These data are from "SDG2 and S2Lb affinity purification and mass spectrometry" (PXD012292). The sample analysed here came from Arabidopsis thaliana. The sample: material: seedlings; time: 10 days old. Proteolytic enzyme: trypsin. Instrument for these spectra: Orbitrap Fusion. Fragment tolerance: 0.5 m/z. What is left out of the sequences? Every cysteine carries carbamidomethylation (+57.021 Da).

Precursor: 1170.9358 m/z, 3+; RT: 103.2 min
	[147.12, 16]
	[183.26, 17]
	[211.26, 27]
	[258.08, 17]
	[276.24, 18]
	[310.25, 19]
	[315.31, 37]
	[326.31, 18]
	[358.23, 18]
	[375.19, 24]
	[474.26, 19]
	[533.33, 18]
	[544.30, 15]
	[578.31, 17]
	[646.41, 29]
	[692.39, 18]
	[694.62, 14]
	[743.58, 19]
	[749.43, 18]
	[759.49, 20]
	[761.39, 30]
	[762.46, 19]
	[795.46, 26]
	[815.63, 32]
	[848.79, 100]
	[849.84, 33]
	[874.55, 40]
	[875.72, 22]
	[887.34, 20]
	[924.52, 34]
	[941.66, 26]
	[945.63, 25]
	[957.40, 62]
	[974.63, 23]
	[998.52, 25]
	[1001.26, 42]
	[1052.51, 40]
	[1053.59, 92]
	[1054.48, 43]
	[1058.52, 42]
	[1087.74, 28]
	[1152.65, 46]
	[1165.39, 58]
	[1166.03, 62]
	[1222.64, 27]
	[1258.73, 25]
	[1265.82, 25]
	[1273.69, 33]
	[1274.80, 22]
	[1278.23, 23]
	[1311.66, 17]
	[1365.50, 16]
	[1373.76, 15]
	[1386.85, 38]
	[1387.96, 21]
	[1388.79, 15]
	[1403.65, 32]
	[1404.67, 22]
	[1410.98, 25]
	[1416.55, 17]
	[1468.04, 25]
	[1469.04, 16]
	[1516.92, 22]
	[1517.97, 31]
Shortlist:
- [Gln->pyro-Glu]-QEVHTNGPVLDDDILADPLVIDAIENEKVVEK 0.50
- [Gln->pyro-Glu]-QEVHTNGPVLDDDIIADPLVIDAIENEKVVEK 0.50
Mass alone cannot separate the I and L versions.
Marked peaks (first sequence): {"y1": 147.12, "y2": 276.24, "y3-NH3": 358.23, "y3 or b7++": 375.19, "y4": 474.26, "y9++": 544.30, "b5": 578.31, "b6": 692.39, "y13++": 743.58, "b7": 749.43, "b15++": 815.63, "y15++": 848.79, "y17++": 941.66, "b9": 945.63, "b18++": 957.40, "y8": 974.63, "y18++": 998.52, "b10": 1058.52, "y9": 1087.74, "y11": 1273.69, "y11 iso1": 1274.80, "y12": 1386.85, "y12 iso1": 1387.96, "b13": 1403.65, "b13 iso1": 1404.67, "y28++": 1517.97}